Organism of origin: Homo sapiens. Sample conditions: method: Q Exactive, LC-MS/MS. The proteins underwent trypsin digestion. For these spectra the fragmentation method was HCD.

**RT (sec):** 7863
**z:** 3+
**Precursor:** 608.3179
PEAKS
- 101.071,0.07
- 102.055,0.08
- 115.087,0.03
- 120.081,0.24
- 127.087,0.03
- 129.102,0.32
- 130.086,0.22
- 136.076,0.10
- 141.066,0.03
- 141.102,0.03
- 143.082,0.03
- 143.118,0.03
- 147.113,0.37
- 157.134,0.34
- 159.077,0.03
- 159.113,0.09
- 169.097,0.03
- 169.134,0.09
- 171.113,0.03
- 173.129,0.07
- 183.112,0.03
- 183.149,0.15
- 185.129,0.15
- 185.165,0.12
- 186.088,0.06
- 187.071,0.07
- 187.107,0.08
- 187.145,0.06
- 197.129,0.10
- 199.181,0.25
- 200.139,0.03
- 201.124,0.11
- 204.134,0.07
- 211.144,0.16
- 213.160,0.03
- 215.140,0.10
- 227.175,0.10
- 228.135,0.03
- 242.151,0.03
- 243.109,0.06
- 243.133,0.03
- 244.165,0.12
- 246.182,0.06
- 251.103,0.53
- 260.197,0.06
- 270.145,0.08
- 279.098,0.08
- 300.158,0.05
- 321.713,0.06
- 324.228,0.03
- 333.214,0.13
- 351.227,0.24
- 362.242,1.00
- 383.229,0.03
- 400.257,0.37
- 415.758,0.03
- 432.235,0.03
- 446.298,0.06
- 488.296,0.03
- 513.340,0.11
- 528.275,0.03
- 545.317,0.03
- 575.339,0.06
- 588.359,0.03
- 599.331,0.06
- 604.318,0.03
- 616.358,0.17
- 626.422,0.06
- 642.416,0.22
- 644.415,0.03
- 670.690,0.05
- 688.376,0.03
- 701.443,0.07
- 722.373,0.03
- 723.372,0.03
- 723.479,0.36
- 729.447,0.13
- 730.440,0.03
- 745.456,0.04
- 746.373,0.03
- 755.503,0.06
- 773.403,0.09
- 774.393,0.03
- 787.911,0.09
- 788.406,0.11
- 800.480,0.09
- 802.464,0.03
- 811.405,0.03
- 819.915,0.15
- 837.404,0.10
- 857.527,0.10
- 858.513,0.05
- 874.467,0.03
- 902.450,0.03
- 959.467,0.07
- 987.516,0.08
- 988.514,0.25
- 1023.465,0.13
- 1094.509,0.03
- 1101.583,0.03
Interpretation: ALFRQLAGEDM(ox)EISVK (high)
Formula: C79H131N21O26S
Mass error: +1.3 ppm
Share of listed intensity explained: 37%
Bonds covered: 13 of 15
Source protein: Calpain-1 catalytic subunit (CAPN1, P07384)
Protein positions: 549-564
Protein's organism: Homo sapiens
Residues whose order the peaks leave open: A1-L2, G8-E9
Marked peaks:
y1 +K: 147.11
y2 +V: 246.18
y3 +S: 333.21
y4 +I: 446.30
y5 +E: 575.34
y6 +M(ox): 722.37
y7 +D: 837.40
y9 +GE: 1023.47
y10 +A: 1094.51
y13^2 +RQL: 746.37
y14^2 +F: 819.92
b2 +AL: 185.13
b4 +FR: 488.30
b5 +Q: 616.36
b6 +L: 729.45
b7 +A: 800.48
b10 +GED: 1101.58
y1-18: 129.10
y1-17: 130.09
y4-17^2: 215.14
y7-64: 773.40
y8-64: 902.45
y9-64: 959.47
y14-64^2: 787.91
y14-17^2: 811.41
b5-17: 599.33
a2: 157.13
a5: 588.36
a6: 701.44
internal-LAG: 242.15
internal-FRQ: 432.24
internal-LFRQ: 545.32
imm. Q: 101.07
imm. E: 102.06
imm. F: 120.08
y14-64^2 13C: 788.41